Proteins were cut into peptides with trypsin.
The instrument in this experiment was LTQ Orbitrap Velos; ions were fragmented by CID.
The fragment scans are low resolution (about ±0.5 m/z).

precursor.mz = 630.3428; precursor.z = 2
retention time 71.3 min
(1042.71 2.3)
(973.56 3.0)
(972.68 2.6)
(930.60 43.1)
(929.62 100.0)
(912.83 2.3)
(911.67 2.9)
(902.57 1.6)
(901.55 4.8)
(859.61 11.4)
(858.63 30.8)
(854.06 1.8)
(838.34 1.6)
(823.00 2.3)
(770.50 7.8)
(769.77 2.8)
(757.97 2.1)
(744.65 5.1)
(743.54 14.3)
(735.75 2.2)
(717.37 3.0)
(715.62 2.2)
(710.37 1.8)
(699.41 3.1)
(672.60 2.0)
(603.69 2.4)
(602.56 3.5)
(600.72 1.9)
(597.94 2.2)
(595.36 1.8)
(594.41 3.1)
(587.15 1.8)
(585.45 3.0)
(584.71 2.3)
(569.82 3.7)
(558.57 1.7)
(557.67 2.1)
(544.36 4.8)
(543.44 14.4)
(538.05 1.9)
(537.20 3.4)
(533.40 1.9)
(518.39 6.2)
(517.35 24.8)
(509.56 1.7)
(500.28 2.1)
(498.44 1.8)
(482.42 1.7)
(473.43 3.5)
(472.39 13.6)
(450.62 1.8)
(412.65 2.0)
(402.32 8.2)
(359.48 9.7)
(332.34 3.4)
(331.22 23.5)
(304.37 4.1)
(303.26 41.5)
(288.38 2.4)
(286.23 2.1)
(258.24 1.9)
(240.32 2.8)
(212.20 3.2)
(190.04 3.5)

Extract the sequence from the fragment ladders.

The 2+ precursor ion, m/z 630.3428, has neutral mass 1258.671 Da.

y series, read from the C-terminus, beginning at water plus a proton (19.018):
y2 288.38: +269.36 = a gap (could be L/I + R, in either order)
y3 359.48: +71.10 = A
y4 472.39: +112.91 = L/I
y5 543.44: +71.05 = A
y7 743.54: +200.10 = a gap (could be A + E, or L/I + S, or T + V, in either order)
y8 858.63: +115.09 = D
y9 929.62: +70.99 = A
y10 1042.71: +113.09 = L/I
Intact peptide (MH+) less the final y ion: 216.97 = C(+57.02) with the terminal +57.02

Starting from a proton (1.007), the b series reads from the N-terminus:
b 331.22: +330.21 = a stretch that the mass alone does not identify
b 402.32: +71.10 = A
b 517.35: +115.03 = D
b 717.37: +200.02 = a gap (could be A + E, or L/I + S, or T + V, in either order)
b 901.55: +184.18 = a gap (could be A + L/I, or P + S, in either order)
b 972.68: +71.13 = A
What remains between the final b ion and the whole peptide (MH+, less water)? 268.99 = a gap (could be L/I + R, in either order)

These steps get as far as [+57.0215]-C[+57.0215]LAD{200.02}ALA{269.36}, leaving the gaps open. Read L as L or I.

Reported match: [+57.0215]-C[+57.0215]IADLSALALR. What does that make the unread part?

- LS: calculated 200.116, observed 200.02
- LR: calculated 269.185, observed 269.36
Total: 1258.670 Da calculated, 1258.671 Da from the precursor.

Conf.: very likely, 90%
Interpreted peaks: {"288.38": "y_2", "359.48": "y_3", "472.39": "y_4", "543.44": "y_5", "743.54": "y_7", "858.63": "y_8", "929.62": "y_9", "1042.71": "y_10", "331.22": "b_2", "402.32": "b_3", "517.35": "b_4", "717.37": "b_6", "901.55": "b_8", "972.68": "b_9", "911.67": "y_9-H2O", "500.28": "b_4-NH3", "699.41": "b_6-H2O", "770.50": "b_7-H2O", "303.26": "a_2", "473.43": "y_4 iso1", "518.39": "b_4 iso1", "544.36": "y_5 iso1", "744.65": "y_7 iso1", "859.61": "y_8 iso1", "902.57": "b_8 iso1", "930.60": "y_9 iso1"}